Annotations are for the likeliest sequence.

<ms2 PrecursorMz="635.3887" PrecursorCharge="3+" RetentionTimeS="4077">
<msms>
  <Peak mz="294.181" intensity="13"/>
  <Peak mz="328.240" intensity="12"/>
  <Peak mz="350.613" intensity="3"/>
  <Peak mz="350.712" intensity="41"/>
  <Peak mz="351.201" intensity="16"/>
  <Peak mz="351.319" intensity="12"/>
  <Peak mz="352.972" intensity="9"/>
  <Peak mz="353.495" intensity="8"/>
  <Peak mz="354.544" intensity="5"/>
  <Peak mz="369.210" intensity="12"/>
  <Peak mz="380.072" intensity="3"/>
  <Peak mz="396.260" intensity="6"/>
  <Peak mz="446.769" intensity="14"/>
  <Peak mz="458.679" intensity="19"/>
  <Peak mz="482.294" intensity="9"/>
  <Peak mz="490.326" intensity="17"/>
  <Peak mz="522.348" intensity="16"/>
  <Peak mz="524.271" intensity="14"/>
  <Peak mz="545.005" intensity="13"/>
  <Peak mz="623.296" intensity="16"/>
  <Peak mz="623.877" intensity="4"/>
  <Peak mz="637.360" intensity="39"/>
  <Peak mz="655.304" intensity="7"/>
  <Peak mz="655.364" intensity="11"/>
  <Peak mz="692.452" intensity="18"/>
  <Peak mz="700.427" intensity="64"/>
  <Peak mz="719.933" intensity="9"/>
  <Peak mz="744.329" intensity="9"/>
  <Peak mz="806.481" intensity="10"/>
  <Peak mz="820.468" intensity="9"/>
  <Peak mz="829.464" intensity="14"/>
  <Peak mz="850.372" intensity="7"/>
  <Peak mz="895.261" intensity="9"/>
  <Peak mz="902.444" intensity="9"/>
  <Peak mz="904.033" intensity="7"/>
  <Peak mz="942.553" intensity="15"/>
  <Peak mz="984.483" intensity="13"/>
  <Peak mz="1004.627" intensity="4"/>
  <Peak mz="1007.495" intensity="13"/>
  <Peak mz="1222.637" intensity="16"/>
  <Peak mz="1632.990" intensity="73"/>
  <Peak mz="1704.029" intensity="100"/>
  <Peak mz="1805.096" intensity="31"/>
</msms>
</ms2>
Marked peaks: 1704.029 [y16]; 1632.990 [y15]; 700.427 [y6]; 350.712 [y6(2+)]; 1805.096 [y17]; 351.201 [b4-H2O]; 942.553 [y8]; 829.464 [y7]; 545.005 [y15(3+)]; 369.210 [b4]; 396.260 [VKPA internal]
Hits:
1. VTAPVVKPAVIEPITEIK: high, 90%
Chemical formula: C89H154N20O25; Precursor mass error: +2.6 ppm; Bonds covered: 7 of 17; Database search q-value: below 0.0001; Neutral mass: 1903.144 Da

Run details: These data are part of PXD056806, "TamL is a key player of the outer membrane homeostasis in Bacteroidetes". Derived from Flavobacterium johnsoniae. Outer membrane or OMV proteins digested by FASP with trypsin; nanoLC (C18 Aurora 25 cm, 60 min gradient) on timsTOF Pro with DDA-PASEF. Sample conditions: medium: CYE medium. Proteins were cut into peptides with trypsin. The spectra were recorded on timsTOF Pro.